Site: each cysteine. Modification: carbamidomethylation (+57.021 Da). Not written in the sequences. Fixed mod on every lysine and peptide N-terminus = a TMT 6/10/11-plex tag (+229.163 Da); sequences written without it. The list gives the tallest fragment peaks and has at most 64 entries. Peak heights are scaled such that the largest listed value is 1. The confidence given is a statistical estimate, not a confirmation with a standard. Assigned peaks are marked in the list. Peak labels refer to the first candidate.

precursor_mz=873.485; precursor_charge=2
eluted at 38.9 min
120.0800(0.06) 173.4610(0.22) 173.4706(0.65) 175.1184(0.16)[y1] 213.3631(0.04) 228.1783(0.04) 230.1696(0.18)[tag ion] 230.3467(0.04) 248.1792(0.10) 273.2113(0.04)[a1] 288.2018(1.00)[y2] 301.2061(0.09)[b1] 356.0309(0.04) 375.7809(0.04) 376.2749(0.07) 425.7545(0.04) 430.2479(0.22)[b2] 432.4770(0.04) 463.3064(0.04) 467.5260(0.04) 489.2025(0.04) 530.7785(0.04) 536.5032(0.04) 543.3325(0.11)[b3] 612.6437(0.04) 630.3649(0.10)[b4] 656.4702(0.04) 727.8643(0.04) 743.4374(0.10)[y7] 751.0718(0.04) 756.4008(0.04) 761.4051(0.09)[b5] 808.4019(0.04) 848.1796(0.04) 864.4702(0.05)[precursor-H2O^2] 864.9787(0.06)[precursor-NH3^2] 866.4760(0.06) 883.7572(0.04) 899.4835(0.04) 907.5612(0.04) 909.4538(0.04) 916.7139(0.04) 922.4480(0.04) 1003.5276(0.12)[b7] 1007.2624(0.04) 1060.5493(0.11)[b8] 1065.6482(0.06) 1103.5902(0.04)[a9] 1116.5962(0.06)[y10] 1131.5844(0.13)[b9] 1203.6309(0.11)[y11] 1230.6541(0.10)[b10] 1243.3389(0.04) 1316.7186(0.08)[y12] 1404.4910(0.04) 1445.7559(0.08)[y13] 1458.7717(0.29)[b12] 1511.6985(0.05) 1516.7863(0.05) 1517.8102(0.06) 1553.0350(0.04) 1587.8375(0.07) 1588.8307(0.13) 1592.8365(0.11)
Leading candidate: AEISMLEGAVLDIR - secure, 99%
PTMs: only the fixed ones
Chemical formula: C73[13C]4H133N18[15N]O24S
Monoisotopic mass: 1744.9596 Da
Cleavages seen: 11 of 13
Protein match: Glutathione S-transferase class-mu 26 kDa isozyme (P08515)
Residues: 90-103
Taxon: Schistosoma japonicum

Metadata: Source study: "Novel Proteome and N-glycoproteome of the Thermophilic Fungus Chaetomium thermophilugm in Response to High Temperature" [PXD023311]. The material is from Thermochaetoides thermophila. Experimental condition: strain: CGMCC 3.17990; material: mycelium; medium: CCM medium; time: 3 days growth; temperature: 30, 50 and 55 °C mixed in one TMT set; fraction: 17. Protease: trypsin. The mass spectrometer used was Q Exactive Plus, with HCD as the fragmentation method.